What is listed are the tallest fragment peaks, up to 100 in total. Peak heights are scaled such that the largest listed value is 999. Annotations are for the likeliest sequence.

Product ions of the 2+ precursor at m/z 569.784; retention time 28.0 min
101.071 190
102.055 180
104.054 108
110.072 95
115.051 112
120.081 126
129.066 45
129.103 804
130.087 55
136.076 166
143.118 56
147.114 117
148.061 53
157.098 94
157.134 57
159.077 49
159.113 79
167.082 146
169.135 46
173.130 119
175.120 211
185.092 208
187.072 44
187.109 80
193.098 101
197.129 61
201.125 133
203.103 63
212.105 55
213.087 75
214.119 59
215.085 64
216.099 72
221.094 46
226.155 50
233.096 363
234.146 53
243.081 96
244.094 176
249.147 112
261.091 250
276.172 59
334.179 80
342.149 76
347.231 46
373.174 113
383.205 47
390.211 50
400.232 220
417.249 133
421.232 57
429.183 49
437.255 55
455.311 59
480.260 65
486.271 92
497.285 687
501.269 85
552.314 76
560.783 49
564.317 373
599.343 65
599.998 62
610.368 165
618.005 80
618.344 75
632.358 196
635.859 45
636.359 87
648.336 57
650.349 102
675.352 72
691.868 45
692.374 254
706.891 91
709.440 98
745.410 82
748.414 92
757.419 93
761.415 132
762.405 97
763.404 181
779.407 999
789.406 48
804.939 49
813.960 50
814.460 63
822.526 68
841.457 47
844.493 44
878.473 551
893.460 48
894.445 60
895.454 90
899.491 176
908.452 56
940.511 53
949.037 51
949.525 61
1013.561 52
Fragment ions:
| m/z | ion |
|---|---|
| 148.061 | y1 +E |
| 417.249 | y3 +RL |
| 564.317 | y4 +F |
| 692.374 | y5 +Q |
| 779.407 | y6 +S |
| 390.211 | y6++ |
| 878.473 | y7 +V |
| 261.091 | b2 +EM |
| 675.352 | y5-NH3 |
| 243.081 | b2-H2O |
| 342.149 | b3-H2O |
| 429.183 | b4-H2O |
| 102.055 | a1 |
| 233.096 | a2 |
| 560.783 | precursor-H2O++ |
| 101.071 | imm Q |
| 104.054 | imm M |
| 120.081 | imm F |
Candidate peptides:
* EMVSQFRLE - secure
Modified residues: none | Chemical formula: C49H79N13O16S | Bond coverage: 6 of 8 | Observed mass: 1137.553 Da | Stretches of unproven order: E1-M2, R7-L8

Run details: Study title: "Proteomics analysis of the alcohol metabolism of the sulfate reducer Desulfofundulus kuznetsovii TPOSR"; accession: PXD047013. Sample source (organism): Desulfofundulus sp. TPOSR. Recorded for this sample: strain: TPOSR (DSM 110707); genome: GCF_011393055.1; material: cells; treatment: lactate (20 mM) as electron donor; time: mid-exponential phase. The protein sample was treated with trypsin for digestion. Acquisition details: instrument Orbitrap Exploris 480, fragmentation HCD.